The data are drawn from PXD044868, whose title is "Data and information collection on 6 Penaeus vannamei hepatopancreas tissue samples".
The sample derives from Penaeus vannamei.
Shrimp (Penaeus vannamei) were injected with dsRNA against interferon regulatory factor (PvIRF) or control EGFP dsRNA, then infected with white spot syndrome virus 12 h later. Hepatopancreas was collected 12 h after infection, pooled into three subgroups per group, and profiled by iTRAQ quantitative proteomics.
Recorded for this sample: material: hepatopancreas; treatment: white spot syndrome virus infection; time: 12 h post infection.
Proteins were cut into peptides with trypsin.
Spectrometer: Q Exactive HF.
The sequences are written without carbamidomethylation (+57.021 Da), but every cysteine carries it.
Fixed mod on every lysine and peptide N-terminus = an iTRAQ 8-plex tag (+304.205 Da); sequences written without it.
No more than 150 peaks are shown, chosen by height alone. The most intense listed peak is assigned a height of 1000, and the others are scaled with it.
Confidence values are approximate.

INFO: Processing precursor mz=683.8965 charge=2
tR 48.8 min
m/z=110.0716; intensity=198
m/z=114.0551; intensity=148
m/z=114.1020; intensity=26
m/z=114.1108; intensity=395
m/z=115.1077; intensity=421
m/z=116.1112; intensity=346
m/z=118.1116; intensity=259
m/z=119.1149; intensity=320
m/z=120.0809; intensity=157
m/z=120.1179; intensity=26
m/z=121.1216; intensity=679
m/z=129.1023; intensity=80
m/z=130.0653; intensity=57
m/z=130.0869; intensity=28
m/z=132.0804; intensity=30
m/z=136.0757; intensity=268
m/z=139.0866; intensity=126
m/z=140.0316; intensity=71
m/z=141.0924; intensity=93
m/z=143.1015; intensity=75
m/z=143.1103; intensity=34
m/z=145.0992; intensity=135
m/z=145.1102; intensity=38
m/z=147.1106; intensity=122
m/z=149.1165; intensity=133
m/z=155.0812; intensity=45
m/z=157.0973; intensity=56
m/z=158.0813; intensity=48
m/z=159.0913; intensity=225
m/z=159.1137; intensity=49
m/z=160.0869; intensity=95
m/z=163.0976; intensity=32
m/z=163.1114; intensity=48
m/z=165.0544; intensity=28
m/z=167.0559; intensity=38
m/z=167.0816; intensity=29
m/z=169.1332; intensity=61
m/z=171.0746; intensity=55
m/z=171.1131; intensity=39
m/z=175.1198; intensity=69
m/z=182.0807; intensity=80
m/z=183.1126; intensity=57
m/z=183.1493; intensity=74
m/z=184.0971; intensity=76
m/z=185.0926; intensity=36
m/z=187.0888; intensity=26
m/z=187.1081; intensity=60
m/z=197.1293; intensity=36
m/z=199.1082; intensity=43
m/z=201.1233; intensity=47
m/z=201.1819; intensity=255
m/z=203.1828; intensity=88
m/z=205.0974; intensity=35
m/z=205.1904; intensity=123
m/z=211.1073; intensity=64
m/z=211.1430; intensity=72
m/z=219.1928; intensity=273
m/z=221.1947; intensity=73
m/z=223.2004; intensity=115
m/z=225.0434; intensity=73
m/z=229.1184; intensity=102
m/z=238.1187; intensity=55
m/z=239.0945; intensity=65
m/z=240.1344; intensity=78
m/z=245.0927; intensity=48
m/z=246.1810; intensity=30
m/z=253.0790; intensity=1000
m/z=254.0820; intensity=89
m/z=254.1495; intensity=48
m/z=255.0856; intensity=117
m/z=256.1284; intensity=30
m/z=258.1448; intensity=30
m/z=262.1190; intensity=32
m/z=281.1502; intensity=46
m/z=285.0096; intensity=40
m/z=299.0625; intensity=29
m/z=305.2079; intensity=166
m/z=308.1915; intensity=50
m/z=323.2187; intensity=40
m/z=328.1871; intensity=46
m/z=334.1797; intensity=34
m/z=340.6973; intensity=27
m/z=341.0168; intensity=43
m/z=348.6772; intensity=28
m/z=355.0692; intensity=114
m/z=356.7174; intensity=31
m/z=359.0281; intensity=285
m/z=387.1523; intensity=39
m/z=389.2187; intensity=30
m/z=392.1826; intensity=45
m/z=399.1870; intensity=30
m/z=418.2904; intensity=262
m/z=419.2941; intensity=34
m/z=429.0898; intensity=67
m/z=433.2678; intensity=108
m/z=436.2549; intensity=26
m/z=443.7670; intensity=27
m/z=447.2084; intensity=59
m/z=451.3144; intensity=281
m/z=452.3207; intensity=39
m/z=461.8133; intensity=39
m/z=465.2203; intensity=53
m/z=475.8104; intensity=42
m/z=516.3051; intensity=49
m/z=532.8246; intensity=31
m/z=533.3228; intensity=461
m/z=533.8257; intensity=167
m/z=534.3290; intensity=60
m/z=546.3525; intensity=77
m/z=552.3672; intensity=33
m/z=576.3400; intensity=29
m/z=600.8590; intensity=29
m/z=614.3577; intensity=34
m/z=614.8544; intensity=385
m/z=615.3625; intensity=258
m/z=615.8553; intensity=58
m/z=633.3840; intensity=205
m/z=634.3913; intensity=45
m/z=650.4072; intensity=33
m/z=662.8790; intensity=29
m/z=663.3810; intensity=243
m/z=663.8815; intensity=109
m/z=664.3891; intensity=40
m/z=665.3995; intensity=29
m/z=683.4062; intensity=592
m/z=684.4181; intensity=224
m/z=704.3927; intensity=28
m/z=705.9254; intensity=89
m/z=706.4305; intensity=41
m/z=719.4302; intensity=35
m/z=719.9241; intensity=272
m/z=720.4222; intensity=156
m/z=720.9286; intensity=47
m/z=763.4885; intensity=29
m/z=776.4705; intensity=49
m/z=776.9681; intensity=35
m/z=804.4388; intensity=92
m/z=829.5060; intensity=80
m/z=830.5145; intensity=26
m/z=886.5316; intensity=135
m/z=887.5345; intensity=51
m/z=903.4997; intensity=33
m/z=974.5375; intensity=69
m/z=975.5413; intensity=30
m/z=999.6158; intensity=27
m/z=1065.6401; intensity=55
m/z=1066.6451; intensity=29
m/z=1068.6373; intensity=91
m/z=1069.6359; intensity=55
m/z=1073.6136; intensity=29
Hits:
1. QLSPVGLSVY, probability 0.70
2. other, probability 0.30
Precursor neutral mass: 1365.778 Da
Marked peaks: [(121.1216, "tag reporter"), (115.1077, "tag reporter"), (114.1108, "tag reporter"), (116.1112, "tag reporter"), (119.1149, "tag reporter"), (136.0757, "imm. Y"), (118.1116, "tag reporter"), (633.3840, "b3"), (886.5316, "b6"), (433.2678, "b1"), (1068.6373, "b8-H2O"), (829.5060, "b5"), (182.0807, "y1"), (546.3525, "b2"), (1069.6359, "b8-H2O+i"), (887.5345, "b6+i"), (281.1502, "y2"), (634.3913, "b3+i"), (999.6158, "b7"), (830.5145, "b5+i"), (114.1020, "tag reporter"), (120.1179, "tag reporter")]